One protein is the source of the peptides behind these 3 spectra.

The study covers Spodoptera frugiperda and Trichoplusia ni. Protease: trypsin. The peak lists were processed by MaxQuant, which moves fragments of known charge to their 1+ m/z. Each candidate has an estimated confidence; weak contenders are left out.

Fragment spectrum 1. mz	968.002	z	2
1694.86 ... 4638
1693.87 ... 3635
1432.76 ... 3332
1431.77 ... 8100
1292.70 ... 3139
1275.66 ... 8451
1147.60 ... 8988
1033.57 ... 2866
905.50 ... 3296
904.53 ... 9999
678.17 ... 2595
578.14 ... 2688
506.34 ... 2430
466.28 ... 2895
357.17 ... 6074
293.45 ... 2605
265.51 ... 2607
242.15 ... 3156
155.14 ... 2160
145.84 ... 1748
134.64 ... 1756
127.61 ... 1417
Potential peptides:
#1 IQDFGVQNEPVLEYRK - 99%
Peak identities:
| m/z | ion |
|---|---|
| 466.28 | y3 +YRK |
| 904.53 | y7 |
| 1033.57 | y8 +E |
| 1147.60 | y9 +N |
| 1275.66 | y10 +Q |
| 1431.77 | y12 +GV |
| 1693.87 | y14 +DF |
| 242.15 | b2 +IQ |
| 357.17 | b3 +D |

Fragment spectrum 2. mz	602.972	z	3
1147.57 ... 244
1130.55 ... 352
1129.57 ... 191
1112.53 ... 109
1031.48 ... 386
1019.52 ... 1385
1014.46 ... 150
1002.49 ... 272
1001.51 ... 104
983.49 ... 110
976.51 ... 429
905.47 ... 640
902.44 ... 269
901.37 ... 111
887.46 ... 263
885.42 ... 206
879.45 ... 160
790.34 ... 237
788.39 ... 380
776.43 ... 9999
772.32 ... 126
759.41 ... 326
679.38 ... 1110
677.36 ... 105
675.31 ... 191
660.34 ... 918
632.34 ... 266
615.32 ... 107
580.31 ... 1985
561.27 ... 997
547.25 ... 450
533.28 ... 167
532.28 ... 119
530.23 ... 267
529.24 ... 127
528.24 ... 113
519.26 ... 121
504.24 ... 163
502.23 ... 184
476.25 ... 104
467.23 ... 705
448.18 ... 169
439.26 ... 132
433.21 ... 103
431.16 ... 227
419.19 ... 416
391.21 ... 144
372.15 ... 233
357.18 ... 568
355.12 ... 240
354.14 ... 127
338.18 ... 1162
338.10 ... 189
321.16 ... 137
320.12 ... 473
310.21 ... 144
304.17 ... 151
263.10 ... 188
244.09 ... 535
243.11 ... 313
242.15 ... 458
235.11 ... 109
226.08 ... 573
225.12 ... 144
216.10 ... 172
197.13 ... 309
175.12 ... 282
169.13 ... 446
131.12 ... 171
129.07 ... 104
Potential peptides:
#1 IQDFGVQNEPVLEYR - 99%
Peak identities:
| m/z | ion |
|---|---|
| 175.12 | y1 +R |
| 338.18 | y2 +Y |
| 467.23 | y3 +E |
| 580.31 | y4 +L |
| 679.38 | y5 +V |
| 776.43 | y6 +P |
| 905.47 | y7 +E |
| 1019.52 | y8 +N |
| 1147.57 | y9 +Q |
| 242.15 | b2 +IQ |
| 357.18 | b3 +D |
| 504.24 | b4 +F |
| 561.27 | b5 +G |
| 660.34 | b6 +V |
| 788.39 | b7 +Q |
| 902.44 | b8 +N |
| 1031.48 | b9 +E |
| 321.16 | y2-NH3 |
| 759.41 | y6-NH3 |
| 887.46 | y7-H2O |
| 1001.51 | y8-H2O |
| 1002.49 | y8-NH3 |
| 1129.57 | y9-H2O |
| 1130.55 | y9-NH3 |
| 615.32 | y10-NH3²⁺ |
| 225.12 | b2-NH3 |
| 885.42 | b8-NH3 |
| 1014.46 | b9-NH3 |
| 476.25 | a4 |
| 533.28 | a5 |
| 632.34 | a6 |
| 169.13 | PV-CO internal |
| 197.13 | PV internal |
| 216.10 | QD-CO internal |
| 235.11 | DF-CO internal |
| 243.11 | QN internal |
| 244.09 | QD internal |
| 263.10 | DF internal |
| 304.17 | FGV internal |
| 310.21 | PVL internal |
| 320.12 | DFG internal |
| 354.14 | QNE-H2O internal |
| 372.15 | QNE internal |
| 419.19 | DFGV internal |
| 439.26 | EPVL internal |
| 448.18 | QDFG internal |

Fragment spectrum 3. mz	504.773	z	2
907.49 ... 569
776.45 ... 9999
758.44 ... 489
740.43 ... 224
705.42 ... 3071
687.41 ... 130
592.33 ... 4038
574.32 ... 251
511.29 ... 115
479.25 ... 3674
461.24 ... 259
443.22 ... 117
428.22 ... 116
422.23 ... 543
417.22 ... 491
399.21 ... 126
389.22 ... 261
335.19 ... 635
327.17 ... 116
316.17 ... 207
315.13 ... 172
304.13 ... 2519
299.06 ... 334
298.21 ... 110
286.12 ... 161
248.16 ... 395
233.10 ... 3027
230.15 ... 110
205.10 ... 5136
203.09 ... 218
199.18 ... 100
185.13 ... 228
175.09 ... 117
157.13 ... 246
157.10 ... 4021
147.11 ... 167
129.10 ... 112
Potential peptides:
#1 TMALIGSSTK - 99%
Peak identities:
| m/z | ion |
|---|---|
| 147.11 | y1 +K |
| 248.16 | y2 +T |
| 335.19 | y3 +S |
| 422.23 | y4 +S |
| 479.25 | y5 +G |
| 592.33 | y6 +I |
| 705.42 | y7 +L |
| 776.45 | y8 +A |
| 907.49 | y9 +M |
| 233.10 | b2 +TM |
| 304.13 | b3 +A |
| 417.22 | b4 +L |
| 129.10 | y1-H2O |
| 230.15 | y2-H2O |
| 461.24 | y5-H2O |
| 574.32 | y6-H2O |
| 687.41 | y7-H2O |
| 758.44 | y8-H2O |
| 286.12 | b3-H2O |
| 399.21 | b4-H2O |
| 205.10 | a2 |
| 389.22 | a4 |
| 157.13 | AL-CO internal |
| 175.09 | MA-CO internal |
| 185.13 | AL internal |
| 203.09 | MA internal |
| 298.21 | ALI internal |

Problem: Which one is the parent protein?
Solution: Multifunctional fusion protein (LOC113493698, A0A7E5VGP8, Trichoplusia ni).

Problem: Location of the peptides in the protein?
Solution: IQDFGVQNEPVLEYR (28-42), IQDFGVQNEPVLEYRK (28-43), TMALIGSSTK (468-477).

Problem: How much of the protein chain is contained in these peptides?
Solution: 5% (26 of 566 residues).